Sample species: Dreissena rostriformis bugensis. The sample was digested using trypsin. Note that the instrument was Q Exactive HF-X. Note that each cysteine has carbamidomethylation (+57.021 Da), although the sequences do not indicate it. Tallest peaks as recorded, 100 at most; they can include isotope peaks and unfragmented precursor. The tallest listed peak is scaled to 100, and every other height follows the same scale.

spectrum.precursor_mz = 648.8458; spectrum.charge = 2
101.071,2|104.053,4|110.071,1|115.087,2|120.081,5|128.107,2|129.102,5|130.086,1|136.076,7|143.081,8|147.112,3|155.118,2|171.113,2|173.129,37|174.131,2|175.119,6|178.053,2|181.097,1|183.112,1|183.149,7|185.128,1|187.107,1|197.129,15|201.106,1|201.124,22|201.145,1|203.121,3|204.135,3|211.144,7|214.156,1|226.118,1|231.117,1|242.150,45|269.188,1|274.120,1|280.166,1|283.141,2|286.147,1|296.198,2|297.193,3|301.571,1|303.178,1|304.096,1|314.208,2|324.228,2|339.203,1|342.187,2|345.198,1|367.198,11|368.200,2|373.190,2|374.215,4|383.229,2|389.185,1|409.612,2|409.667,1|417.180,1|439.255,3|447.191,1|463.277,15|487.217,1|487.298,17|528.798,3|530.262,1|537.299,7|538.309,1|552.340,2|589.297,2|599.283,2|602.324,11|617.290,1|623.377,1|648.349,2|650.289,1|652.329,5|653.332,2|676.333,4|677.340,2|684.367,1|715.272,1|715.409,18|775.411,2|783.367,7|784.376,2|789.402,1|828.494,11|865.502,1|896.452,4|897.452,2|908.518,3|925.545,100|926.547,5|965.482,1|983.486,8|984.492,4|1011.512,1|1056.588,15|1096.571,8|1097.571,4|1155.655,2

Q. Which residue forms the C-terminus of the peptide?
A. Lysine, K.

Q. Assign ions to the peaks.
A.
147.11 → y1
204.14 → y2
367.20 → y3
537.30 → y5
652.33 → y6
783.37 → y7
896.45 → y8
983.49 → y9
1096.57 → y10
201.12 → b2
314.21 → b3
129.10 → y1-H2O
130.09 → y1-NH3
187.11 → y2-NH3
965.48 → y9-H2O
183.11 → b2-H2O
296.20 → b3-H2O
383.23 → b4-H2O
173.13 → a2
304.10 → MDG internal
417.18 → LMDG internal
447.19 → SLMD internal
104.05 → imm M
136.08 → imm Y
174.13 → a2 13C
368.20 → y3 13C
653.33 → y6 13C
784.38 → y7 13C
897.45 → y8 13C
984.49 → y9 13C
1097.57 → y10 13C

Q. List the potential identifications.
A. TVLSLMDGIYGK (prob. 99%)

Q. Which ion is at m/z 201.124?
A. The identity of the m/z 201.124 peak is b2: the first 2 residues (TV), charge 1+.

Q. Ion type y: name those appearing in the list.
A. y1, y2, y3, y5, y6, y7, y8, y9 and y10.

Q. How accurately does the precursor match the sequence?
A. m/z (calc) = 648.8470; error = -1.9 ppm.

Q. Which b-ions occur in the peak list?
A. b2 and b3.